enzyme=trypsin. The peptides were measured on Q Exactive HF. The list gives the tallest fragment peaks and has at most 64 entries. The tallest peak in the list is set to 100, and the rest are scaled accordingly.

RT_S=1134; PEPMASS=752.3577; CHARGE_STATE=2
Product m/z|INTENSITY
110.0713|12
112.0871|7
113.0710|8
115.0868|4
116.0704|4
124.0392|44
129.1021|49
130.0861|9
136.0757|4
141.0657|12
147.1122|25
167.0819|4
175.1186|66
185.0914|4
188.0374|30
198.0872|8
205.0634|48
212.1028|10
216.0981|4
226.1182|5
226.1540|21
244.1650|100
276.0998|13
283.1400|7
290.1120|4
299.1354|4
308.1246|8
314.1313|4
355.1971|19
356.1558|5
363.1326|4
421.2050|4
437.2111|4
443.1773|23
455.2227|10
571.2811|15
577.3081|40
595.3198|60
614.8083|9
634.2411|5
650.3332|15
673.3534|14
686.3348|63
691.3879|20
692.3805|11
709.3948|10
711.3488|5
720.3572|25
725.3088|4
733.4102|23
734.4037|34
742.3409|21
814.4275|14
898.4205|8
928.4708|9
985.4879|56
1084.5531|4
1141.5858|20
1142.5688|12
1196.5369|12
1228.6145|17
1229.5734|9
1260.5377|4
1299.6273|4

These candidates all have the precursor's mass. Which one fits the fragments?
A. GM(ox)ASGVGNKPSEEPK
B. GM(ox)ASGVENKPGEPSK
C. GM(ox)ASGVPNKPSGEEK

The peptide is GM(ox)ASGVGNKPSEEPK (A).

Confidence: very strong, 99%
Assignments:
129.1021,y1-18
130.0861,y1-17
141.0657,b2-64
147.1122,y1
167.0819,int(PS-18)
185.0914,int(PS)
198.0872,int(ASG-18)
205.0634,b2
212.1028,b3-64
216.0981,int(ASG)
226.1540,y2-18
244.1650,y2
276.0998,b3
299.1354,b4-64
314.1313,int(PSE)
355.1971,y3-18
356.1558,b5-64
363.1326,b4
443.1773,int(PSEE)
455.2227,b6-64
614.8083,y12^2
650.3332,y13^2
686.3348,y6
720.3572,prec-64^2
814.4275,y7
928.4708,y8
985.4879,y9
1084.5531,y10
1141.5858,y11
1228.6145,y12
1260.5377,b13